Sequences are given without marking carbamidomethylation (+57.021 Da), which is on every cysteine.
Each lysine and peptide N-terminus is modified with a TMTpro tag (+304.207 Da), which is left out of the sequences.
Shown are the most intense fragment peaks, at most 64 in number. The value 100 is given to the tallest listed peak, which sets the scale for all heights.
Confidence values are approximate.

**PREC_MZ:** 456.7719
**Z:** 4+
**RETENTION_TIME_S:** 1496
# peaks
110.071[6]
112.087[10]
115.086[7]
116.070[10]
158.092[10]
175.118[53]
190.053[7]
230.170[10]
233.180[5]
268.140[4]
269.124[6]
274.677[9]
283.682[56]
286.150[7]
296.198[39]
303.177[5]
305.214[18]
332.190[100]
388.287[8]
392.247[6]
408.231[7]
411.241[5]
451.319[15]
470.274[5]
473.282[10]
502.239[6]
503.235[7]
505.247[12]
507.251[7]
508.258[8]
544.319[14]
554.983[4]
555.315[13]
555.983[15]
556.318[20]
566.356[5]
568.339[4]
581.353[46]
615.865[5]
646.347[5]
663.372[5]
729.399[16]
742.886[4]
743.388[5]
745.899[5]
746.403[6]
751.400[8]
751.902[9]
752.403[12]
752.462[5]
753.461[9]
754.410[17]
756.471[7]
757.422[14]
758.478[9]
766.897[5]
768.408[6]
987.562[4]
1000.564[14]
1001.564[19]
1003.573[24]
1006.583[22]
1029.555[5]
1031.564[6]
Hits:
#1 SRDKGQAGLQR, 0.99
Modifications: only the fixed ones | Mass error: -2.1 ppm | Share of listed intensity explained: 39% | Measured neutral mass: 1823.058 Da
Fragment ions: 112.087: Imm-R-NH3 | 158.092: y1-NH3+ | 175.118: y1+ | 274.677: b2++ | 286.150: y2-NH3+ | 303.177: y2+ | 305.214: tag ion | 332.190: b3++ | 392.247: b1+ | 470.274: b8+++ | 473.282: y4+ | 544.319: y5+ | 568.339: b5-NH3++ | 581.353: y8++ | 646.347: b3-NH3+ | 663.372: b3+ | 729.399: y7+

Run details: The sample was taken from Homo sapiens. The peptides result from digestion with trypsin. Fragment spectra were generated by HCD and measured on Orbitrap Exploris 480.